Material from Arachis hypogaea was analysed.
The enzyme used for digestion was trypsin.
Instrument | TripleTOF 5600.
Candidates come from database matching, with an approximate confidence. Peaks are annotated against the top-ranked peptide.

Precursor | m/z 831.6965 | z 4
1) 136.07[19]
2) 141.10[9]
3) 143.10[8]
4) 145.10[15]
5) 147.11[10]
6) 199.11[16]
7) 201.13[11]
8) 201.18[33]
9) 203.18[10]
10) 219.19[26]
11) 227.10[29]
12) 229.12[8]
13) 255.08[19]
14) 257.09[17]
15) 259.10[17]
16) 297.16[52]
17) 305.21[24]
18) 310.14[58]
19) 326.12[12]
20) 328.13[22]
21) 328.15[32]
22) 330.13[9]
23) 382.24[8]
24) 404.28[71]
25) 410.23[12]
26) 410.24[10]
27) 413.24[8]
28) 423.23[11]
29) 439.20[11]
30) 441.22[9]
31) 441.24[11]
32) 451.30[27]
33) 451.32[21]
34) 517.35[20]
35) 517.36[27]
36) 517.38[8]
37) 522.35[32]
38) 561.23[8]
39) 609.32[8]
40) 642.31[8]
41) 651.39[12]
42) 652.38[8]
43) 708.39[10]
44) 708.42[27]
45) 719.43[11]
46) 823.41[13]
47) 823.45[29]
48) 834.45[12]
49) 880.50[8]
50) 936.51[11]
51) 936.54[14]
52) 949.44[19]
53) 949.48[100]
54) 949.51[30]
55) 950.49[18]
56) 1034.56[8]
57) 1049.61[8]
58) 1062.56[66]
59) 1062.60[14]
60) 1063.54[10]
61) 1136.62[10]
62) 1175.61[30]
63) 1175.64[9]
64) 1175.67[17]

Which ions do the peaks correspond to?
451.32: y1 | 522.35: y2 | 651.39: y3 | 708.42: y4 | 823.45: y5 | 1049.61: y7 | 404.28: b1 | 517.36: b2 | 719.43: b4 | 834.45: b5 | 949.48: b6 | 1062.56: b7 | 1175.64: b8 | 1034.56: a7 | 297.16: int. PAQ | 310.14: int. PET-H2O | 328.15: int. PET | 136.07: Imm-Y | 305.21: whole tag

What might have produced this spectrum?
(itraq8)-VISDDDLIPETIPAQLYSIIDGEAK(itraq8) (99%)

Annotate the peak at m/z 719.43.
Identity of m/z 719.43: b4 - the first 4 residues (VISD), charge 1+.

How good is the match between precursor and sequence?
Calculated m/z: 831.7075; error: -13.2 ppm.